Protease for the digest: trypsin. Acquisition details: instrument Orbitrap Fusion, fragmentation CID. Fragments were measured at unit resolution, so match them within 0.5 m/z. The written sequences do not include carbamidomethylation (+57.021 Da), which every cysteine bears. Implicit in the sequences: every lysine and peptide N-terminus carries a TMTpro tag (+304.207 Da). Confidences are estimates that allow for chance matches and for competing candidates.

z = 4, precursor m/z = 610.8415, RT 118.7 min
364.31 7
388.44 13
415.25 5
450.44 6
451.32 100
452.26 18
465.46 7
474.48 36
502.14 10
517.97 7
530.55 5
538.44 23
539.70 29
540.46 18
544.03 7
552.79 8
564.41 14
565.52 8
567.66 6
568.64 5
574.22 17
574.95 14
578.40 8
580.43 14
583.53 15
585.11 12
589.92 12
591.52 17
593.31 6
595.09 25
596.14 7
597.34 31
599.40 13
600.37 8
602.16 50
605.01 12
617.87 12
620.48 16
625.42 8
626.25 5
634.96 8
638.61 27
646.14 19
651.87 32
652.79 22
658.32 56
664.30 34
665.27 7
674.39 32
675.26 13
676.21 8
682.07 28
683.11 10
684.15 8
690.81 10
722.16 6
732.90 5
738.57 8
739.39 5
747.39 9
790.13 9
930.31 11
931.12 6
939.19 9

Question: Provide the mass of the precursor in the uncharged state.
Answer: The expression (m/z − 1.00728) × 4 evaluates to 2439.337 Da.

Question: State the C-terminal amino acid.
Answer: K, that is, lysine.

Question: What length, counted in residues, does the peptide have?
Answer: A total of 17 residues.

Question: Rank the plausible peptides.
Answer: IEEVSDTSSLQPQASLK
Conf.: 99%

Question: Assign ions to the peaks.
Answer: 451.32 y1, 452.26 y1 13C, 474.48 y6^2+, 538.44 y7^2+, 564.41 y2, 583.53 b8^2+, 595.09 y8^2+, 638.61 y9^2+, 658.32 b3-H2O, 674.39 b10-H2O^2+, 682.07 y10^2+, 738.57 b11-H2O^2+, 747.39 b11^2+ or a4, 790.13 y12^2+

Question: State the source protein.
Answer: RNA polymerase II-associated protein 3 (RPAP3, Q9H6T3), residues 499 to 515.

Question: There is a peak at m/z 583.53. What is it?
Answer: The ion at m/z 583.53 is b8^2+, corresponding to the first 8 residues (IEEVSDTS), charge 2+.

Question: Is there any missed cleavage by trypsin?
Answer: Missed sites: 0.